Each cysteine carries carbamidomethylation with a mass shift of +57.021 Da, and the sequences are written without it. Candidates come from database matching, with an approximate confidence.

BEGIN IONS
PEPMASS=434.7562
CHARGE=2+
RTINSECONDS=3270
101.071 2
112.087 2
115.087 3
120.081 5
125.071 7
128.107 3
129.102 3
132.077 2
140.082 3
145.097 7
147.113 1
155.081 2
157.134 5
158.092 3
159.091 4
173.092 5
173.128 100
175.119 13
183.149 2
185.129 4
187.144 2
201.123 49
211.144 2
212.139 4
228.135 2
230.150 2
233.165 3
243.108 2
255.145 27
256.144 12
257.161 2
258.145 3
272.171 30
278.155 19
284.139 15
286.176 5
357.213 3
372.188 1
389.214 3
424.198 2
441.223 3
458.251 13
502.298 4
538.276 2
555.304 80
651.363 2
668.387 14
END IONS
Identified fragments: imm(R-17) = 112.087 | y1-17 = 158.092 | imm(W) = 159.091 | a2 = 173.128 | y1 = 175.119 | int. LP-28 = 183.149 | b2 = 201.123 | int. LP = 211.144 | y2-17 = 255.145 | int. PW-28 = 256.144 | y2 = 272.171 | y4^2 = 278.155 | int. PW = 284.139 | y3-17 = 441.223 | y3 = 458.251 | y4-17 = 538.276 | y4 = 555.304 | y5-17 = 651.363 | y5 = 668.387
Best candidate: SLLPWPR
Confidence: 99%
Lower-ranked matches: none found
Formula: C42H65N11O9
Monoisotopic mass: 867.4967 Da
Error: +1.4 ppm
Share of listed intensity explained: 81%
Bond coverage: 5 of 6
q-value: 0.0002
Source protein: Nitrogen assimilation regulatory protein (Synpcc7942_1527, Q31N12)
Residues: 498-504
Organism: Synechococcus elongatus
Precursor neutral mass: 867.498 Da
Residues the ladder does not order: S1-L2

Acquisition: The sample under study is from Synechococcus elongatus PCC 7942 = FACHB-805. Sample details: strain: PCC 7942; material: isolated thylakoid membranes; genotype: wild type; medium: BG11; treatment: growth light (40 µmol photons m-2 s-1); time: 14 days. Digested with trypsin. What were the spectra measured on? Q Exactive.